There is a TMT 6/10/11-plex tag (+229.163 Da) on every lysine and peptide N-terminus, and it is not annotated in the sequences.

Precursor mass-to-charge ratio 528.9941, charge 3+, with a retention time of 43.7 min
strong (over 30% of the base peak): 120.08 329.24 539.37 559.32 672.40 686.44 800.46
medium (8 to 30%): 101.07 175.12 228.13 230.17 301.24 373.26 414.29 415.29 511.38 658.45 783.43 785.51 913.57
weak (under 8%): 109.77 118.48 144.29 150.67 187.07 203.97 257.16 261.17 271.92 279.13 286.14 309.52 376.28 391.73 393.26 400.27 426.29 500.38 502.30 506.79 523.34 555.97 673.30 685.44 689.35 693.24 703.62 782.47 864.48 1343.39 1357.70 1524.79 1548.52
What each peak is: {"175.12": "y1 +R", "373.26": "y3 +VV", "502.30": "y4 +E", "559.32": "y5 +G", "672.40": "y6 +I", "800.46": "y7 +Q", "329.24": "b1 +V", "426.29": "b2 +P", "539.37": "b3 +L", "686.44": "b4 +F", "785.51": "b5 +V", "913.57": "b6 +Q", "257.16": "y2-17", "783.43": "y7-17", "391.73": "y7-18^2", "301.24": "a1", "511.38": "a3", "658.45": "a4", "187.07": "int(GE)", "228.13": "int(VQ)", "286.14": "int(GEV)", "101.07": "immonium Q", "120.08": "immonium F", "230.17": "whole tag"}
Best hit: VPLFVQIGEVVR
Estimated confidence: 90%
Next best: none close
Chemical formula: C72[13C]4H126N17[15N]O18; Calculated mass: 1583.9602 Da; Precursor mass error: +0.2 ppm; Share of listed intensity explained: 83%; Cleavages seen: 10 of 11; Neutral mass: 1583.960 Da; Order not shown by the fragments: none

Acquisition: Peptides were produced with trypsin as the protease. Note that fragmentation was by HCD.